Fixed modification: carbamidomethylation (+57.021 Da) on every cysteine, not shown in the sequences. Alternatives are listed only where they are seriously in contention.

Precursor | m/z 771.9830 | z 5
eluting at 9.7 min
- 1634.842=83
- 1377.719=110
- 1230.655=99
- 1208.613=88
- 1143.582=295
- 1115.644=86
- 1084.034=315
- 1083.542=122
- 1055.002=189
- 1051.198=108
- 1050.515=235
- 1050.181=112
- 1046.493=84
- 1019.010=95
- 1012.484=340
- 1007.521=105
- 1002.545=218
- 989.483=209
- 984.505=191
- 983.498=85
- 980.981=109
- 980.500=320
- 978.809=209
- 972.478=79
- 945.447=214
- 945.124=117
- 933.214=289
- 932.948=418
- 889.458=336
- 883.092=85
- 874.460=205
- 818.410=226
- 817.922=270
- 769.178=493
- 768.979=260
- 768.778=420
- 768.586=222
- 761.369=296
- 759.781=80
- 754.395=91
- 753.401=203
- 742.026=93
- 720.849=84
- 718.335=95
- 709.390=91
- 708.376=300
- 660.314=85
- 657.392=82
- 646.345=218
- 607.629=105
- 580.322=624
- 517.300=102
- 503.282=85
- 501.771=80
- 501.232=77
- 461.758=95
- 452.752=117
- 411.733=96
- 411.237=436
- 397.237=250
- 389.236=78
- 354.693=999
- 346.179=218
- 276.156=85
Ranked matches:
1. KGVSAHQITTGEACHLEASMIEGAFDLLKDEGALEK: 0.99
Molecular formula: C165H267N45O57S2
Monoisotopic mass: 3854.8819 Da
Backbone bonds with an ion: 24 of 35
Organism: Helicobacter pylori
Measured neutral mass: 3854.879 Da
Order taken from the database: K1-H6, G11-E12, A13-C14, H15-L16, G23-A24, G32-A33, E35-K36
Identified fragments: 354.693 b7²⁺, 580.322 b6, 411.237 b8²⁺, 1012.484 y28³⁺, 889.458 y8, 708.376 b7, 761.369 y7, 817.922 y15²⁺, 1050.515 y29³⁺ M+1, 768.586 p-NH3⁵⁺, 1002.545 y9, 346.179 b7-NH3²⁺, 646.345 y6, 989.483 b19²⁺, 978.809 y27³⁺, 874.460 y16²⁺, 753.401 y14²⁺, 1055.002 b20²⁺, 1083.542 y20²⁺, 452.752 b9-H2O²⁺, 945.124 y26³⁺, 1050.181 y29³⁺, 1377.719 y12, 980.981 b19-NH3²⁺, 517.300 y5, 1230.655 y11, 461.758 b9²⁺, 1019.010 y19²⁺, 1208.613 y22²⁺, 1115.644 y10, 883.092 y24³⁺, 983.498 y18²⁺, 503.282 b10-H2O²⁺, 276.156 y2, 1046.493 b20-NH3²⁺, 720.849 b14²⁺, 1634.842 y15, 501.771 y9²⁺, 389.236 y3

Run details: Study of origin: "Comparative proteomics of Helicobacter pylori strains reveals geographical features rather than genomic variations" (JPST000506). Experimental condition: organism: Helicobacter pylori. The enzyme used for digestion was trypsin.